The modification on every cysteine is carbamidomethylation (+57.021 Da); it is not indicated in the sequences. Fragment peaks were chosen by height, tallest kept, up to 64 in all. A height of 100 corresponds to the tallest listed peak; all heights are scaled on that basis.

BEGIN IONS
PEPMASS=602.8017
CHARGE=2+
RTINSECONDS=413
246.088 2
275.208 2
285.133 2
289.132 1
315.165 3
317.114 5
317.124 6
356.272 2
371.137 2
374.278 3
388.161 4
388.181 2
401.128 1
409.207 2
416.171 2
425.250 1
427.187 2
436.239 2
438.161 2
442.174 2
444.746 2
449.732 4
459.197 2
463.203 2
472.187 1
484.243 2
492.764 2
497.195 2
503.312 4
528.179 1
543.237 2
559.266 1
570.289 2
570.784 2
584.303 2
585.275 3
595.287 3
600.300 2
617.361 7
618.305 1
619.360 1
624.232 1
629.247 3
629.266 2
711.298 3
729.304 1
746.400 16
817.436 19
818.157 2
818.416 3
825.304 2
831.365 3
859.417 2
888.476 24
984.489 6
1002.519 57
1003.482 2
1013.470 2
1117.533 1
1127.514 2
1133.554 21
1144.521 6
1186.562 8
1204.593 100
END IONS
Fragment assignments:
ion	m/z
y2	275.208
y3	374.278
y4	503.312
y5	617.361
y6	746.400
y7	817.436
y8	888.476
y8++	444.746
y9	1002.519
y10	1133.554
b3	317.124
b4	388.161
b5	459.197
y9-H2O	984.489
y9-H2O++	492.764
b4-NH3	371.137
b5-NH3	442.174
a3	289.132
precursor	1204.593
int MN	246.088
Putative peptide: AMNAAENEVKK
Est. probability: 99%
Monoisotopic mass: 1203.5918 Da
Mass error: -2.4 ppm
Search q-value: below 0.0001
Organism: Saccharomyces cerevisiae
Observed mass: 1203.589 Da
Residues whose order the peaks leave open: none

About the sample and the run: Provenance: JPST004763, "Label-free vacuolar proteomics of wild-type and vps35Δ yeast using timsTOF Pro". The sample under study is from Saccharomyces cerevisiae. Vacuoles were isolated from wild-type and vps35 deletion Saccharomyces cerevisiae grown to stationary phase and analysed by label-free proteomics. The aim was to identify retromer cargoes that accumulate in vacuoles when the retromer subunit Vps35 is missing. Recorded for this sample: strain: BY4741; material: isolated vacuoles; genotype: vps35 deletion; time: stationary phase. The digest was prepared with trypsin. The mass spectrometer was timsTOF Pro.